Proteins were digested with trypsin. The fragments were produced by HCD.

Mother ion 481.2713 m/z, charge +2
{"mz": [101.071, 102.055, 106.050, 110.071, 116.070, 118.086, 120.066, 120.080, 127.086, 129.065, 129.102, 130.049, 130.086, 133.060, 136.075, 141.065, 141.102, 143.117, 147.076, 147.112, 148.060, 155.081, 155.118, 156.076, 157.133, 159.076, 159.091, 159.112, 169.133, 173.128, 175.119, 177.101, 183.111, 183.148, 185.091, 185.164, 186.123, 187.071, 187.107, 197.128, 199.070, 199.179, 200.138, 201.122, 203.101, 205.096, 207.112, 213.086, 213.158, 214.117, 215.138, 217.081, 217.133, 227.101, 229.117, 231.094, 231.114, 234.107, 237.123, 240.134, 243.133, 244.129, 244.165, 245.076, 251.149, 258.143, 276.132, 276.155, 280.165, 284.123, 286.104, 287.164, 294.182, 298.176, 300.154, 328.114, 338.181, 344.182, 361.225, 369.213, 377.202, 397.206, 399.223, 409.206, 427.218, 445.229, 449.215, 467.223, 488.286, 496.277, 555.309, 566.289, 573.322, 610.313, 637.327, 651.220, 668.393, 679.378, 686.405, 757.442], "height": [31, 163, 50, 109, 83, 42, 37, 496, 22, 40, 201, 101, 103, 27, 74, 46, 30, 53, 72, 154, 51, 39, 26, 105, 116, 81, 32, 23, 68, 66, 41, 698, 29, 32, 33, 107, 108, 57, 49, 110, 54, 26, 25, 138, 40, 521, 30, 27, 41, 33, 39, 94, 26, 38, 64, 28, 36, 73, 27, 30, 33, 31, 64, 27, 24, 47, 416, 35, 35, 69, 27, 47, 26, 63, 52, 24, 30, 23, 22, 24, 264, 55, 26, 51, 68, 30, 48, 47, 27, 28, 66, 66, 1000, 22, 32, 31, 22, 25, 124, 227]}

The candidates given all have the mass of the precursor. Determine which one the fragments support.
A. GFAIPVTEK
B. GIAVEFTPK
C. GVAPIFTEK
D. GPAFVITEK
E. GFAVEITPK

A = GFAIPVTEK. Ion matches (b and y): 9 for A, 2 for B, 3 for C, 4 for D and 6 for E.

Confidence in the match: secure
Labelled peaks:
102.06 → immonium E
120.08 → immonium F
129.10 → y1-H2O
130.09 → y1-NH3
147.11 → y1
169.13 → int PV-CO
173.13 → int VT-CO
177.10 → a2
183.11 → int VT-H2O
197.13 → int PV
201.12 → int VT
203.10 → int TE-CO
205.10 → b2
213.09 → int TE-H2O
231.09 → int TE
258.14 → y2-H2O
276.13 → b3
276.16 → y2
280.17 → int PVT-H2O
287.16 → y5(2+)
298.18 → int PVT
377.20 → y3
427.22 → int PVTE
555.31 → y5-H2O
573.32 → y5
668.39 → y6-H2O
686.41 → y6
757.44 → y7